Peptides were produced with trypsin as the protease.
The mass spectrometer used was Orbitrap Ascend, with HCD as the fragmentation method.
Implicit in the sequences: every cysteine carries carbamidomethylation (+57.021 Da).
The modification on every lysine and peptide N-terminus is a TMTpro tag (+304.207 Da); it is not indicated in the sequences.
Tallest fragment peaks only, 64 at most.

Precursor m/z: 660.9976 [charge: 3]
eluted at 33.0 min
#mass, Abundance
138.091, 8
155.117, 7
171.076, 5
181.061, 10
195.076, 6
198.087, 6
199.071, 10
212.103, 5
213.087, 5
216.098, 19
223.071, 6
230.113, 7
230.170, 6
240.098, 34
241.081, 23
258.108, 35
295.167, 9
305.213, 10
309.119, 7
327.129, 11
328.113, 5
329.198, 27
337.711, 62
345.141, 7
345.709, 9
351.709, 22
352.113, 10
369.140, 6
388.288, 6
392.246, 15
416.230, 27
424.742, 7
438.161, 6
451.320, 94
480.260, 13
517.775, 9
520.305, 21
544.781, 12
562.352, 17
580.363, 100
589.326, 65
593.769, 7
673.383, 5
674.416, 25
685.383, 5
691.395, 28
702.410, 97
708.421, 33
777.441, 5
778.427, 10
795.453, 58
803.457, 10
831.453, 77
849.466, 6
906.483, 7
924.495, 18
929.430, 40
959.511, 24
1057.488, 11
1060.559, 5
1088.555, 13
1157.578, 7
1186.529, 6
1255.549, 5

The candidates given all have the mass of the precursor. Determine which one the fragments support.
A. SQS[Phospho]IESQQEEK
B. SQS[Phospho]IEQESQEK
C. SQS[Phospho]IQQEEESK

Best fit: B
How many b and y ions does each candidate match? 5 for A, 10 for B and 3 for C.

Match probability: 0.99
Assigned peaks: int. SQ-H2O 198.087, int. SQ 216.098, int. EQ-CO 230.113, int. EQ-H2O 240.098, int. EQ 258.108, whole tag 305.213, int. QES-H2O 327.129, int. QES 345.141, y3-H2O++ 345.709, b1 392.246, y1 451.320, y6-H2O++ 517.775, b2 520.305, y2-H2O 562.352, y2 580.363, b3-H3PO4 589.326, y3-NH3 691.395, b4-H3PO4 702.410, y3 708.421, y4-H2O 777.441, y4-NH3 778.427, y4 795.453, b5-H3PO4 831.453, y5-H2O 906.483, y5 924.495, b5 929.430, b6-H3PO4 959.511, b6 1057.488, b7-H3PO4 1088.555, b7 1186.529, b8-H2O 1255.549